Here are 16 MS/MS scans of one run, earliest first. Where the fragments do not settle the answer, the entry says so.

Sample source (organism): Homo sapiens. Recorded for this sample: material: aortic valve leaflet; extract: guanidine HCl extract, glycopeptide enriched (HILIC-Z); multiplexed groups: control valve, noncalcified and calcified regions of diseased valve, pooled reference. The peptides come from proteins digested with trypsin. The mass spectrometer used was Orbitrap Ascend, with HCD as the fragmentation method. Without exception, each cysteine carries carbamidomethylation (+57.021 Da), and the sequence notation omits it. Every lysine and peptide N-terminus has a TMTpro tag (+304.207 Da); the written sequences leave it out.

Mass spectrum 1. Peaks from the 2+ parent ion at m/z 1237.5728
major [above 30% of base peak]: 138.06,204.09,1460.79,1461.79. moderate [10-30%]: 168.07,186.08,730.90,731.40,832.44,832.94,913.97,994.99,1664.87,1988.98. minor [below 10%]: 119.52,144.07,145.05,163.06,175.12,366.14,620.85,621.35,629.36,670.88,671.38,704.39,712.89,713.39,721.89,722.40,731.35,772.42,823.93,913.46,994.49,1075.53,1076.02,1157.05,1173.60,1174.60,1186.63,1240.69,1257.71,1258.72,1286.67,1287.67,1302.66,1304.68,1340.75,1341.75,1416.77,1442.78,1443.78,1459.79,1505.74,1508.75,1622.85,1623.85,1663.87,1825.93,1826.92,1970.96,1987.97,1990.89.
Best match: N[Glycan:HexNAc2Hex5]TTSYVLR [90%]
Elemental formula: C95[13C]7H169N15[15N]2O52; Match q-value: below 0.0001; Protein match: Tenascin (TNC, P24821); Order not shown by the fragments: N1-T3, S4-L7
Identified fragments: 138.06 = HexNAc fragment; 144.07 = HexNAc fragment; 168.07 = HexNAc-2H2O; 175.12 = y_1; 186.08 = HexNAc-H2O; 204.09 = HexNAc; 366.14 = HexHexNAc; 621.35 = b_3; 629.36 = Y0++; 730.90 = Y1++; 731.40 = Y1++ isotope; 832.44 = Y2++; 913.46 = Y3++; 994.49 = Y4++; 1075.53 = Y5++; 1076.02 = Y5++ isotope; 1257.71 = Y0; 1258.72 = Y0 isotope; 1460.79 = Y1; 1461.79 = Y1 isotope; 1663.87 = Y2; 1664.87 = Y2 isotope; 1825.93 = Y3; 1987.97 = Y4

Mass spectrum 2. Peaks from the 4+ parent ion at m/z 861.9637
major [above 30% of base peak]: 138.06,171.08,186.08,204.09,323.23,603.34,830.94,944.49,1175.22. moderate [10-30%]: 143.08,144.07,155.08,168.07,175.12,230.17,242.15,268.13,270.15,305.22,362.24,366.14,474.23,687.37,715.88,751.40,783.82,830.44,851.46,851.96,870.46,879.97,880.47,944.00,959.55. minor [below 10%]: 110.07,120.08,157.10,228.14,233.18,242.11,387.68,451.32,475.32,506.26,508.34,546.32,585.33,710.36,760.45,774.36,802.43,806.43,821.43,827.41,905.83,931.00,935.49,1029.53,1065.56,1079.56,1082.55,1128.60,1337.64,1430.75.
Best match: no reliable match

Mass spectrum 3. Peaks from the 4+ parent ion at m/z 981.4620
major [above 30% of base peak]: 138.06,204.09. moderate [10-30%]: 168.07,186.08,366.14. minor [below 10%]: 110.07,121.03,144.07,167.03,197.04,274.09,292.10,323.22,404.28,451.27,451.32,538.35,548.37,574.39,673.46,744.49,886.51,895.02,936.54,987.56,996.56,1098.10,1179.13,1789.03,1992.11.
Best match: VGLVAYSNETK with an N-glycan of about 2134 Da, composition not settled [90%]
Identified fragments: 138.06 = HexNAc fragment; 144.07 = HexNAc fragment; 168.07 = HexNAc-2H2O; 186.08 = HexNAc-H2O; 204.09 = HexNAc; 366.14 = HexHexNAc; 404.28 = b_1; 451.32 = y_1; 574.39 = b_3; 673.46 = b_4; 744.49 = b_5; 895.02 = Y0++; 996.56 = Y1++; 1098.10 = Y2++; 1179.13 = Y3++; 1789.03 = Y0; 1992.11 = Y1

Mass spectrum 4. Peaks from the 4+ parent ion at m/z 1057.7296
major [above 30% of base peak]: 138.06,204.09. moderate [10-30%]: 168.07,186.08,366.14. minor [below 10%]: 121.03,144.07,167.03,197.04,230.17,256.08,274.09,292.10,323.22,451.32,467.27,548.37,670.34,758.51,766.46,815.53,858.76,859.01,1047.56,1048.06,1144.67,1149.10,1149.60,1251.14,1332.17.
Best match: not identified

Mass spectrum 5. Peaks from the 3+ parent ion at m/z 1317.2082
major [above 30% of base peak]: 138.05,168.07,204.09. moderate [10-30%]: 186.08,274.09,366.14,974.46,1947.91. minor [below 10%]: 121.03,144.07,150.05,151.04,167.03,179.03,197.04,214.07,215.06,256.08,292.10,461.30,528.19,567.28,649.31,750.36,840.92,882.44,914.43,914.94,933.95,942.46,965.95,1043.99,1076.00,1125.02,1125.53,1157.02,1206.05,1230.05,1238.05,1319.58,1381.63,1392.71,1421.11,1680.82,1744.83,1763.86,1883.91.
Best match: M[Oxidation]DGASN[Glycan:HexNAc4Hex5NeuAc2]VTCINSR [90%]
Elemental formula: C146[13C]7H254N26[15N]2O87S2; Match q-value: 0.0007; Protein match: Complement factor H (CFH, P08603); Order not shown by the fragments: M1-D2, G3-V7, C9-R13
Identified fragments: 138.05 = HexNAc fragment; 144.07 = HexNAc fragment; 168.07 = HexNAc-2H2O; 186.08 = HexNAc-H2O; 204.09 = HexNAc; 274.09 = NeuAc-H2O; 292.10 = NeuAc; 366.14 = HexHexNAc; 528.19 = Hex2HexNAc; 567.28 = b_2; 649.31 = y_5; 750.36 = y_6; 974.46 = Y1++; 1076.00 = Y2++; 1157.02 = Y3++; 1238.05 = Y4++; 1744.83 = Y0; 1947.91 = Y1

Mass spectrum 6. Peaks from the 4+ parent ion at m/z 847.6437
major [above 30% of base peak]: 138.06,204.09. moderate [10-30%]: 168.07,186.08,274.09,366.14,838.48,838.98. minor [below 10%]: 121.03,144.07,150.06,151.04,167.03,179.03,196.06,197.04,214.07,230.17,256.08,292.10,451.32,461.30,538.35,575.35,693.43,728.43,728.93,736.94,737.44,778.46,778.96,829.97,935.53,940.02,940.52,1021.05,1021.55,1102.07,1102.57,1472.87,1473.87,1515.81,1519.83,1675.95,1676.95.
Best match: GVNFN[Glycan:HexNAc4Hex5NeuAc1]VSK with an M+1 precursor [90%]
Elemental formula: C127[13C]14H230N18[15N]4O71; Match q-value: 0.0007; Protein match: Plasma kallikrein (KLKB1, P03952); Order not shown by the fragments: G1-V2, F4-V6
Identified fragments: 138.06 = HexNAc fragment; 144.07 = HexNAc fragment; 168.07 = HexNAc-2H2O; 186.08 = HexNAc-H2O; 204.09 = HexNAc; 274.09 = NeuAc-H2O; 292.10 = NeuAc; 366.14 = HexHexNAc; 451.32 = y_1; 461.30 = b_2; 538.35 = y_2; 575.35 = b_3; 736.94 = Y0++; 737.44 = Y0++ isotope; 838.48 = Y1++; 838.98 = Y1++ isotope; 935.53 = b_6; 940.02 = Y2++; 940.52 = Y2++ isotope; 1021.05 = Y3++; 1021.55 = Y3++ isotope; 1102.07 = Y4++; 1102.57 = Y4++ isotope; 1472.87 = Y0; 1473.87 = Y0 isotope; 1675.95 = Y1; 1676.95 = Y1 isotope

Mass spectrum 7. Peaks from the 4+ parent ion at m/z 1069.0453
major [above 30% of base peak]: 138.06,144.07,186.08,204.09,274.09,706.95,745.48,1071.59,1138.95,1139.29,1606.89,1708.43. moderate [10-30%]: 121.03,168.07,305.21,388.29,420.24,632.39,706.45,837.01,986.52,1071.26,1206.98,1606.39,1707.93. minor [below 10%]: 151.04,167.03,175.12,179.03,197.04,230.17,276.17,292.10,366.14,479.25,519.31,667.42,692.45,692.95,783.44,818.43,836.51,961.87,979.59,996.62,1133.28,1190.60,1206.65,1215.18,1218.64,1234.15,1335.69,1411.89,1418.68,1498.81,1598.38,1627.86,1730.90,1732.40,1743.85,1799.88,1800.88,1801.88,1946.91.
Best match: none found

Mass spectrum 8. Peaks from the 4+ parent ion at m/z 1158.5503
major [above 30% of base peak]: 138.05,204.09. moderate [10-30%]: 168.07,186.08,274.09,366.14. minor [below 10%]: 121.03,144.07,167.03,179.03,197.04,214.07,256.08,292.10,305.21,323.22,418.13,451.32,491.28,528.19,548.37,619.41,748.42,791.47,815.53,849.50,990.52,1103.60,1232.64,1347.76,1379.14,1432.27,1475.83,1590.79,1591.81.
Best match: unassigned

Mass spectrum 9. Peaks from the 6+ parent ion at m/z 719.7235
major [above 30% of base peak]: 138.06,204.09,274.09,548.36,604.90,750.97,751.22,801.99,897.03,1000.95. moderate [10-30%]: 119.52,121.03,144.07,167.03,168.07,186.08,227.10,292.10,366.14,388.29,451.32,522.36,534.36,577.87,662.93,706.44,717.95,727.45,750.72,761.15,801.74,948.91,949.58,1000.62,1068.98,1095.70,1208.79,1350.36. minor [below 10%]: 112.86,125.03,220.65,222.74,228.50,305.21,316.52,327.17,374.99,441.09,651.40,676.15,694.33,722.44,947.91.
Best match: KSATVIPEIEGIKAEAK and O-linked sugar of composition HexNAc2Hex2NeuAc2 (+1312.455 Da), position not fixed by the fragments [90%]
Identified fragments: 138.06 = HexNAc fragment; 144.07 = HexNAc fragment; 168.07 = HexNAc-2H2O; 186.08 = HexNAc-H2O; 204.09 = HexNAc; 227.10 = int PE; 274.09 = NeuAc-H2O; 292.10 = NeuAc; 305.21 = whole tag; 366.14 = HexHexNAc; 451.32 = y_1; 522.36 = y_2; 548.36 = b_5++; 577.87 = y_5++; 604.90 = b_6++; 651.40 = y_3; 662.93 = y_7++; 717.95 = b_8++; 722.44 = y_4; 727.45 = y_8++; 750.97 = Y0++++; 751.22 = Y0++++ isotope; 801.74 = Y1++++; 801.99 = Y1++++ isotope; 897.03 = y_11++; 1000.95 = Y0+++; 1095.70 = b_5; 1208.79 = b_6

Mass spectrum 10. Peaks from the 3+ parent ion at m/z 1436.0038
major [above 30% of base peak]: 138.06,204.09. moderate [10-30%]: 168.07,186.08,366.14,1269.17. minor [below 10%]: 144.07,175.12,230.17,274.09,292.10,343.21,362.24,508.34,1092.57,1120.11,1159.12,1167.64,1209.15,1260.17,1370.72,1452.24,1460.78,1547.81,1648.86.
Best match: GPNLTSPASITFTTGLEAPR, glycosylated (about 1972 Da of glycan, composition uncertain) [90%]
Identified fragments: 138.06 = HexNAc fragment; 144.07 = HexNAc fragment; 168.07 = HexNAc-2H2O; 175.12 = y_1; 186.08 = HexNAc-H2O; 204.09 = HexNAc; 343.21 = y_3; 362.24 = b_1; 366.14 = HexHexNAc; 1092.57 = y_10; 1167.64 = Y0++; 1269.17 = Y1++; 1370.72 = Y2++; 1460.78 = y_14; 1547.81 = y_15; 1648.86 = y_16

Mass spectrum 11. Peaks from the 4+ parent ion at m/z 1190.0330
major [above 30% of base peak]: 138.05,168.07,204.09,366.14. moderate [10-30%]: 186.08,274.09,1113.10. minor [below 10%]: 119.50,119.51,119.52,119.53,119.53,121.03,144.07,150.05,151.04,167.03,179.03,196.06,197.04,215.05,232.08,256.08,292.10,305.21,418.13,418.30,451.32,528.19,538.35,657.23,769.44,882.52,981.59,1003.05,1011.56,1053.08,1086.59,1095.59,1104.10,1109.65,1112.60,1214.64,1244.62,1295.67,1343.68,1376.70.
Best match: ITYSIVQTNCSK carrying about 2733 Da of N-glycan of unsettled composition, taking the precursor as the M+2 isotope peak [90%]
Identified fragments: 138.05 = HexNAc fragment; 144.07 = HexNAc fragment; 168.07 = HexNAc-2H2O; 186.08 = HexNAc-H2O; 204.09 = HexNAc; 274.09 = NeuAc-H2O; 292.10 = NeuAc; 305.21 = whole tag; 366.14 = HexHexNAc; 418.30 = b_1; 451.32 = y_1; 528.19 = Hex2HexNAc; 538.35 = y_2; 657.23 = HexHexNAcNeuAc; 769.44 = b_4; 882.52 = b_5; 981.59 = b_6; 1011.56 = Y0++; 1109.65 = b_7; 1113.10 = Y1++; 1214.64 = Y2++; 1295.67 = Y3++; 1376.70 = Y4++

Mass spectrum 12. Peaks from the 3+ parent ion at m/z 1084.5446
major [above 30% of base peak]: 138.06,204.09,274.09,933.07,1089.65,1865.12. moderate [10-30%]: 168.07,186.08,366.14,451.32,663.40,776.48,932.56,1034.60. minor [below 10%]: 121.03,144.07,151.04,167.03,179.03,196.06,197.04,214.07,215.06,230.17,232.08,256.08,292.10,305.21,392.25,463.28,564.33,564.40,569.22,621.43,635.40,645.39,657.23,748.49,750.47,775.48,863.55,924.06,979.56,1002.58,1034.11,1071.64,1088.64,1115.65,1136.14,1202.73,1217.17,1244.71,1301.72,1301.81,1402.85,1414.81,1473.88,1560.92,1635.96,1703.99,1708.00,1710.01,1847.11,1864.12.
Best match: SATVIPEIEGIK with O-linked sugar of composition HexNAc3Hex3NeuAc1 (+1386.492 Da); the site is not settled [90%]
Identified fragments: 138.06 = HexNAc fragment; 144.07 = HexNAc fragment; 168.07 = HexNAc-2H2O; 186.08 = HexNAc-H2O; 204.09 = HexNAc; 274.09 = NeuAc-H2O; 292.10 = NeuAc; 305.21 = whole tag; 366.14 = HexHexNAc; 392.25 = b_1; 451.32 = y_1; 463.28 = b_2; 564.33 = b_3; 564.40 = y_2; 621.43 = y_3; 635.40 = a_4; 645.39 = b_4-H2O; 657.23 = HexHexNAcNeuAc; 663.40 = b_4; 748.49 = a_5; 750.47 = y_4; 776.48 = b_5; 863.55 = y_5; 933.07 = Y0++; 1002.58 = b_7; 1034.60 = Y1++; 1071.64 = y_7-H2O; 1089.65 = y_7; 1202.73 = y_8; 1244.71 = b_9; 1301.72 = b_10; 1301.81 = y_9; 1402.85 = y_10; 1414.81 = b_11; 1473.88 = y_11; 1865.12 = Y0

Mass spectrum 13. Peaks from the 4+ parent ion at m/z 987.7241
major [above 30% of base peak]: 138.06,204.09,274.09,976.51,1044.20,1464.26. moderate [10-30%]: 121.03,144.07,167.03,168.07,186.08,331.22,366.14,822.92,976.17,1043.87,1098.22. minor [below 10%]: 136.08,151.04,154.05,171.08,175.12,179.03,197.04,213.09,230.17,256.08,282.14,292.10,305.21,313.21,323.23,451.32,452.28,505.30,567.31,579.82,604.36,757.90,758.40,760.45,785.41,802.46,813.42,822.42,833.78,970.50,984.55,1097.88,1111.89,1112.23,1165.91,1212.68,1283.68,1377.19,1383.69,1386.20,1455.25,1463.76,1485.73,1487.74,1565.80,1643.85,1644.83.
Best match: no reliable match

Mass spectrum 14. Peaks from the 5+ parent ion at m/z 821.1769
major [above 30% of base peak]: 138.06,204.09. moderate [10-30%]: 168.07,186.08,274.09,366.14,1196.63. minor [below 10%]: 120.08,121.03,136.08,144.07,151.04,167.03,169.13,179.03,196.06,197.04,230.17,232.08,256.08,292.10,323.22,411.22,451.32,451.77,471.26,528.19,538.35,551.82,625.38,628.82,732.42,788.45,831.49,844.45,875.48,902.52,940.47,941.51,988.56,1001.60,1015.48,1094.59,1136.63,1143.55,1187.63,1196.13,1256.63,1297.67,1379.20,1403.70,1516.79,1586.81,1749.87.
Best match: N[Glycan:HexNAc4Hex5NeuAc1]ETYQLFLSYSSK [90%]
Elemental formula: C161[13C]14H275N23[15N]4O83; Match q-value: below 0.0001; Protein match: Complement component C9 (C9, P02748); Order not shown by the fragments: N1-Q5, L6-F7
Identified fragments: 120.08 = imm(F); 136.08 = imm(Y); 138.06 = HexNAc fragment; 144.07 = HexNAc fragment; 168.07 = HexNAc-2H2O; 186.08 = HexNAc-H2O; 204.09 = HexNAc; 274.09 = NeuAc-H2O; 292.10 = NeuAc; 366.14 = HexHexNAc; 451.32 = y_1; 528.19 = Hex2HexNAc; 538.35 = y_2; 625.38 = y_3; 788.45 = y_4; 875.48 = y_5; 940.47 = b_5; 988.56 = y_6; 1094.59 = Y0++; 1196.13 = Y1++; 1196.63 = Y1++ isotope; 1297.67 = Y2++

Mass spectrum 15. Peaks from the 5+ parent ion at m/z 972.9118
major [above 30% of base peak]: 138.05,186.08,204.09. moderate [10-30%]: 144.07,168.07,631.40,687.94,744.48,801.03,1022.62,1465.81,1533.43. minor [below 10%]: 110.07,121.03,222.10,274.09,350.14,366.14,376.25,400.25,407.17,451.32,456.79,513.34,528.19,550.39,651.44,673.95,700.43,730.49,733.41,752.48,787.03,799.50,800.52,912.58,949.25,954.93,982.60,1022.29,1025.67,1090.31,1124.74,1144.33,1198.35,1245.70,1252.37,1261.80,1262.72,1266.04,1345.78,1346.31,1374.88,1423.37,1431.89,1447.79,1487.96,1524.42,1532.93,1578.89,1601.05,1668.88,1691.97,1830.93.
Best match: APLGGVILVHLIIPGLNETTVK, glycosylated (about 1997 Da of glycan, composition uncertain), taking the precursor as the M+1 isotope peak [90%]
Identified fragments: 110.07 = imm(H); 138.05 = HexNAc fragment; 144.07 = HexNAc fragment; 168.07 = HexNAc-2H2O; 186.08 = HexNAc-H2O; 204.09 = HexNAc; 366.14 = HexHexNAc; 376.25 = b_1; 451.32 = y_1; 528.19 = Hex2HexNAc; 550.39 = y_2; 631.40 = b_10++; 651.44 = y_3; 687.94 = b_11++; 700.43 = b_5; 744.48 = b_12++; 752.48 = y_4; 799.50 = b_6; 801.03 = b_13++; 912.58 = b_7; 954.93 = Y0+++; 1022.62 = Y1+++; 1025.67 = b_8; 1090.31 = Y2+++; 1124.74 = b_9; 1144.33 = Y3+++; 1198.35 = Y4+++; 1245.70 = y_9-NH3; 1252.37 = Y5+++; 1261.80 = b_10; 1262.72 = y_9; 1374.88 = b_11; 1431.89 = Y0++; 1487.96 = b_12; 1533.43 = Y1++; 1601.05 = b_13

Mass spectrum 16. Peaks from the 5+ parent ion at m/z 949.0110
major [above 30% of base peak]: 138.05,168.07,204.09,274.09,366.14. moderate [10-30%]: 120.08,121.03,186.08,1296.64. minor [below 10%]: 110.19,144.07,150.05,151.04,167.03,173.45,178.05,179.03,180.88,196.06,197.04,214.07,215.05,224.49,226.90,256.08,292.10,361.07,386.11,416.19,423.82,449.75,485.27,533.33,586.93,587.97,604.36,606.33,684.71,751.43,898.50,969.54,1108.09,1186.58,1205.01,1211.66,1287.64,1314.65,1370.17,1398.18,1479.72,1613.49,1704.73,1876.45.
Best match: LDAFFALEGFPTEPNSSSR carrying about 2352 Da of N-glycan of unsettled composition [90%]
Identified fragments: 120.08 = imm(F); 138.05 = HexNAc fragment; 144.07 = HexNAc fragment; 168.07 = HexNAc-2H2O; 186.08 = HexNAc-H2O; 204.09 = HexNAc; 274.09 = NeuAc-H2O; 292.10 = NeuAc; 366.14 = HexHexNAc; 533.33 = b_2; 604.36 = b_3; 751.43 = b_4; 898.50 = b_5; 969.54 = b_6; 1211.66 = b_8; 1296.64 = Y1++; 1398.18 = Y2++